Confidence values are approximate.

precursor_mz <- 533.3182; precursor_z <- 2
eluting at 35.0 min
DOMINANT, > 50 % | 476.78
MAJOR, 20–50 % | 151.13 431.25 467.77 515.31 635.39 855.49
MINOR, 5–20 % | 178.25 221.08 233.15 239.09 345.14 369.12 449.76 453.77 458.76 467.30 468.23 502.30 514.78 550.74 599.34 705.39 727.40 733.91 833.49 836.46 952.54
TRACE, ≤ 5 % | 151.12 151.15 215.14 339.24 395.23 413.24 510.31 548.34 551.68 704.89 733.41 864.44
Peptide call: LPKQPAPTTI 0.99
Modified residues: none
Molecular formula: C49H84N12O14
Monoisotopic mass: 1064.6230 Da
Precursor mass error: -1.1 ppm
Intensity explained: 57%
Backbone bonds with an ion: 7 of 9
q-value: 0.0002
Protein match: Microtubule-associated protein 4 (MAP4, P27816)
Residues: 724-733
Taxon: Homo sapiens
Neutral mass: 1064.622 Da
Order not fixed by the main ion series: P5-A6, P7-T8
Peak labels: 476.78 is y9²⁺, 635.39 is b6, 431.25 is y4, 467.77 is b9²⁺, 855.49 is y8, 599.34 is y6, 833.49 is b8, 458.76 is b9-H2O²⁺, 233.15 is y2, 467.30 is b4, 952.54 is y9, 727.40 is y7, 413.24 is y4-H2O, 339.24 is b3, 215.14 is y2-H2O

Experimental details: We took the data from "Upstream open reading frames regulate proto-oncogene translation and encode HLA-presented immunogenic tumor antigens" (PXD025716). Source organism: Homo sapiens. The sample: material: CD34-enriched hematopoietic progenitor cells from mobilized blood; clinical group: benign (no hematological malignancy); extract: HLA class I peptides (W6/32 immunoaffinity); method: nano-LC-MS/MS, Orbitrap Fusion Lumos, CID, positive. A protease was not used on the sample before the peptides were measured. The data were collected using CID fragmentation.